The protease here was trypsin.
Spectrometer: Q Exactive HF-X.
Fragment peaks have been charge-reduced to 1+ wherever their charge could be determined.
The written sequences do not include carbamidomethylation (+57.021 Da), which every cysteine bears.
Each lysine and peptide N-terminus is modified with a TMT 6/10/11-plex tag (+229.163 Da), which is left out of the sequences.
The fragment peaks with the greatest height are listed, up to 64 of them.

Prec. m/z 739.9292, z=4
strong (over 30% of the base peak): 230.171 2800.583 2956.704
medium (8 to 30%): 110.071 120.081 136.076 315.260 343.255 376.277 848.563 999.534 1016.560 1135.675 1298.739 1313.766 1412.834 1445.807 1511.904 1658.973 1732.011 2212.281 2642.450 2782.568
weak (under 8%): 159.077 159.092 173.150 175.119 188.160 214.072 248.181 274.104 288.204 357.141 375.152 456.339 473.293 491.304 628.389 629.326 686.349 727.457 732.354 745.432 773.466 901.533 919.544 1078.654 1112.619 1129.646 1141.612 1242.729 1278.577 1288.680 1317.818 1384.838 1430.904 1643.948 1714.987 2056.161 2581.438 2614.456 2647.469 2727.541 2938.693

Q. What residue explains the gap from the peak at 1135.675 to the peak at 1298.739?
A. The gap amounts to 163.064; the matching residue is tyrosine (Y) at residue mass 163.063.

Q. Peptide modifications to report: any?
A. Negative.

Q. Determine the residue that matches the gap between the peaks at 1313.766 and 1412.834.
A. It works out to 99.068, which fits valine (V) (residue mass 99.068).

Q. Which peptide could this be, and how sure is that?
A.
1. IISSDRDLLAVVFYGTEKDK (99%)

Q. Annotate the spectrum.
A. immonium F 120.081, immonium Y 136.076, int(GT) 159.077, cleaved tag 230.171, a1 315.260, b1 343.255, y1 376.277, b2 456.339, y2-H2O 473.293, y2 491.304, b5 745.432, y3 848.563, b6 901.533, b7-NH3 999.534, b7 1016.560, y5 1078.654, b8-NH3 1112.619, b8 1129.646, y6 1135.675, b9 1242.729, y7 1298.739, b10 1313.766, a11 1384.838, b11 1412.834, y8 1445.807, b12 1511.904, y10 1643.948, b13 1658.973, y11 1714.987, y14 2056.161, y15 2212.281, b19 2581.438, y19 2614.456, precursor 2956.704

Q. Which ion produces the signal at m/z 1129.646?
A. m/z 1129.646 is labelled b8, which refers to the first 8 residues (IISSDRDL), charge 1+.

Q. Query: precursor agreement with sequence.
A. Theoretical m/z 739.9295; mass error -0.4 ppm.